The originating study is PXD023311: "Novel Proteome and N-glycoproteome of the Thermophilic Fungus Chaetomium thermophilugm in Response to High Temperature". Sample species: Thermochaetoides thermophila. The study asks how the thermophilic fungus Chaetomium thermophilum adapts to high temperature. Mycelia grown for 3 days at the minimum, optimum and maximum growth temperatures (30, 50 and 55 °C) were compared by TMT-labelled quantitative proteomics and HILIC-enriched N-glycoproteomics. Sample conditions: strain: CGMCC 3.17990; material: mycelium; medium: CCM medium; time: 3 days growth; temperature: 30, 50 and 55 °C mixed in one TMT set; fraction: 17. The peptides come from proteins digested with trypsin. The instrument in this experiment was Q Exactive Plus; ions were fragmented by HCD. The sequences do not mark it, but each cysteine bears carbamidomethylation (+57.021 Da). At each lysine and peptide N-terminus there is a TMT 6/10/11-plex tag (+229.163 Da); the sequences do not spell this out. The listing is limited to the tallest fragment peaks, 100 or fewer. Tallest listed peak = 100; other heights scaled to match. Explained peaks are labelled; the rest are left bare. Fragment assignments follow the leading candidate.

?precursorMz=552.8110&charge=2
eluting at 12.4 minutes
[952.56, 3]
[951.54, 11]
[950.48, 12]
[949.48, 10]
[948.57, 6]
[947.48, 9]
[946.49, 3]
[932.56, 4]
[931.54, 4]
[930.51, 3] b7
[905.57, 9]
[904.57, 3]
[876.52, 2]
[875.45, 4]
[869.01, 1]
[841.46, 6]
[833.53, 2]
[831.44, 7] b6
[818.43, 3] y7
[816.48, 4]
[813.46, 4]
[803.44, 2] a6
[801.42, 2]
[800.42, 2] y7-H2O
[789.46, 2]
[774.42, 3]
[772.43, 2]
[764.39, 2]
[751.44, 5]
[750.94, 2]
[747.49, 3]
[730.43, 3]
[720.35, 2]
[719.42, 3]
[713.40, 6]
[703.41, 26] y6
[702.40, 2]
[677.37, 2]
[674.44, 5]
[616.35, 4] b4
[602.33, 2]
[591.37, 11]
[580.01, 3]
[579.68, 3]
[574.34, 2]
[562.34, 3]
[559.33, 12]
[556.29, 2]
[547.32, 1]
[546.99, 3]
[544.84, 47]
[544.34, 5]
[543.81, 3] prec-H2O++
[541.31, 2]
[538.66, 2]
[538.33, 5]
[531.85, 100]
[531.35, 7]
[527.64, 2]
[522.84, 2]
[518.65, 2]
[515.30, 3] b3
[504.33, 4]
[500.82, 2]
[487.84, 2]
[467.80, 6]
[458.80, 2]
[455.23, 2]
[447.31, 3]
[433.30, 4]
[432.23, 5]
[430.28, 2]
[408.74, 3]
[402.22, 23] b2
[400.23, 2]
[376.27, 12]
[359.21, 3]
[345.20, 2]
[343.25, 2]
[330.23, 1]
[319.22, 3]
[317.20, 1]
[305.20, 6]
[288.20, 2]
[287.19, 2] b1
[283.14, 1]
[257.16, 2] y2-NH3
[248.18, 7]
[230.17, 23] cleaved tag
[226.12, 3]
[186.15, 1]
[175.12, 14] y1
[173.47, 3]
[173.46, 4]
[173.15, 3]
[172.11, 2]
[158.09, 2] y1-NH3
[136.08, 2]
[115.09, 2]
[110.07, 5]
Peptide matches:
- GN[Deamidated]LTSQVR [secure, 99%]
PTMs: deamidation on N2; Elemental formula: C43[13C]4H82N13[15N]O16; Monoisotopic mass: 1103.6138 Da; Bonds covered: 6 of 7; Protein match: Peptidyl-prolyl cis-trans isomerase (CTHT_0055370, G0SBZ8); Protein's organism: Chaetomium thermophilum; Residues whose order the peaks leave open: S5-Q6